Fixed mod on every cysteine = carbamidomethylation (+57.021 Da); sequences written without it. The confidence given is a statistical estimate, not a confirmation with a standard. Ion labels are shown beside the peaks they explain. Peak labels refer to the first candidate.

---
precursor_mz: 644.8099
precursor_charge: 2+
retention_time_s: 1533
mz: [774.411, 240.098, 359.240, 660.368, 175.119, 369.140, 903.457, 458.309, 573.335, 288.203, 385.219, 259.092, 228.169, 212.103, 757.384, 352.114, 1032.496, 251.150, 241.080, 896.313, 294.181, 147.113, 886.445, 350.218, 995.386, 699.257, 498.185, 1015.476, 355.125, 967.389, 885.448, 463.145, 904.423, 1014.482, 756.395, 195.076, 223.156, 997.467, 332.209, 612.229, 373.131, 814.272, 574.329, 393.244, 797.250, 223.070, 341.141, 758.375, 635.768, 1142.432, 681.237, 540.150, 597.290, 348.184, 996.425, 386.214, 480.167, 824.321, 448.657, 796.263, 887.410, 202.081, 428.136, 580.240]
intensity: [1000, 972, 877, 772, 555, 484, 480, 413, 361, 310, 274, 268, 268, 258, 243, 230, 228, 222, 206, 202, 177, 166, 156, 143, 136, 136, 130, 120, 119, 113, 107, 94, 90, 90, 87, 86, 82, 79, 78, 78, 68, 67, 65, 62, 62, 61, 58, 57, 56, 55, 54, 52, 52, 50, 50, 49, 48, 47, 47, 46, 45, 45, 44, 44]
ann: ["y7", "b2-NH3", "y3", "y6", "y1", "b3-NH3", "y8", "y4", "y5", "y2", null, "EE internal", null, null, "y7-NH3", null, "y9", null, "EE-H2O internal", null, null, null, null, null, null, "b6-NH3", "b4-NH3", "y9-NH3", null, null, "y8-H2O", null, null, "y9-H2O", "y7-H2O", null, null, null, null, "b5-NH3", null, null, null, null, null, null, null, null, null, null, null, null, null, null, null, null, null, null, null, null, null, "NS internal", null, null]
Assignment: QQEENSDVAIR (99%)
Formula: C51H85N17O22; Precursor mass error: -0.2 ppm; Bonds covered: 9 of 10; Order not fixed by the main ion series: none

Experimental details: This sample is of Equus caballus origin. Paired proteomic comparison of seminal plasma and spermatozoa fractions obtained from the same ejaculates of adult stallions. The aim is to compare abundance-based functional specialization between the two semen compartments. Enzymatic digestion was performed using trypsin. The instrument in this experiment was Q Exactive HF; ions were fragmented by HCD.